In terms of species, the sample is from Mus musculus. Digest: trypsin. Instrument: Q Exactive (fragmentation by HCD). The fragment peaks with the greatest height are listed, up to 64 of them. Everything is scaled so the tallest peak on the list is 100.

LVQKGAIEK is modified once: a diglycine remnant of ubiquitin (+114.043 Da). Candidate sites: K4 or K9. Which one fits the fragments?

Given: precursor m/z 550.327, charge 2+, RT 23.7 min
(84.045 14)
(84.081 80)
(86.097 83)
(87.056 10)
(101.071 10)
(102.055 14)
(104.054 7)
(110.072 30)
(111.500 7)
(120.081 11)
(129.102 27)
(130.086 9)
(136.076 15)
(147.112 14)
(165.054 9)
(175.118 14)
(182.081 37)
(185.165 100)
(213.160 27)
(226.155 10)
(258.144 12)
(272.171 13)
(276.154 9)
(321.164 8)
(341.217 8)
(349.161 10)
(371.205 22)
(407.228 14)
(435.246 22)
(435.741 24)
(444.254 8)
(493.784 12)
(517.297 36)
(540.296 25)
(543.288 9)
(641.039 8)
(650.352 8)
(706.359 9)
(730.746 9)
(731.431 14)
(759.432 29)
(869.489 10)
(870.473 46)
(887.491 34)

The modification is located at K4, i.e. LVQK(gg)GAIEK. y1 at 147.112, y2 at 276.154 and y5 at 517.297 can be explained by K4 but not by K9.

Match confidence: 99%
Annotated peaks: imm E-18 (84.045) | imm K-17 (84.081) | imm L/I (86.097) | imm Q (101.071) | imm E (102.055) | y1-18 (129.102) | y1-17 (130.086) | y1 (147.112) | a2 (185.165) | b2 (213.160) | y2-18 (258.144) | y2 (276.154) | b3 (341.217) | QK(gg) internal (371.205) | y7-18(2+) (435.246) | y7-17(2+) (435.741) | y7(2+) (444.254) | y8(2+) (493.784) | y5 (517.297) | y6 (759.432) | y7-18 (869.489) | y7-17 (870.473) | y7 (887.491)